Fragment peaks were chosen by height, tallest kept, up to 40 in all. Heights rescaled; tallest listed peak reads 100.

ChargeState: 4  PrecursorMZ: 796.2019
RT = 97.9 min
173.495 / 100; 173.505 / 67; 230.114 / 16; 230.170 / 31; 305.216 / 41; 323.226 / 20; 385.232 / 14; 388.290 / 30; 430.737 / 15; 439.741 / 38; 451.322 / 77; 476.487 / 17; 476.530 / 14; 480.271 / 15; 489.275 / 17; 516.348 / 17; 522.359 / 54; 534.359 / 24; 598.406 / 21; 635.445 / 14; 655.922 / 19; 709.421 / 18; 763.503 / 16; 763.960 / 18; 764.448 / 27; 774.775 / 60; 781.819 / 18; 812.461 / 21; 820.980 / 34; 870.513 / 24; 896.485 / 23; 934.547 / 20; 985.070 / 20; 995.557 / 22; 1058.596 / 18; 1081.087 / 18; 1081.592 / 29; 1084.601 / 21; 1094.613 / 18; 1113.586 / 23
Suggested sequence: K[+304.2071]TC[+57.0215]TTVAFTQVNSEDK[+304.2071]GALAK[+304.2071]
Probability: 99%
Not ruled out: nothing close
Mods: a TMTpro tag on K1, carbamidomethylation on C3, a TMTpro tag on K16 and a TMTpro tag on K21
Matched intensity: 50%
Bond coverage: 15 of 20
Source protein: Large ribosomal subunit protein eL8 (Rpl7a, P12970)
Position in protein: 197-217
Species: Mus musculus
Observed mass: 3180.778 Da
Assignments:
mz,ion
451.32,y1
522.36,y2
635.45,y3
763.50,y5
598.41,y6 2+
655.92,y7 2+
763.96,y9 2+
820.98,y10 2+
870.51,y11 2+
934.55,y12 2+
985.07,y13 2+
1058.60,y14 2+
534.36,b2
896.49,b5
995.56,b6
812.46,y10-NH3 2+
516.35,b2-H2O
439.74,b5-H2O 2+
489.28,b6-H2O 2+
230.11,int(TQ)
305.22,intact tag

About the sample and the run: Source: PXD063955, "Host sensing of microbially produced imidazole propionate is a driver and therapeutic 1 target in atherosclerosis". The sample was obtained from Mus musculus. The sample was digested using trypsin. For these measurements the instrument was Orbitrap Fusion and fragmentation was done by HCD.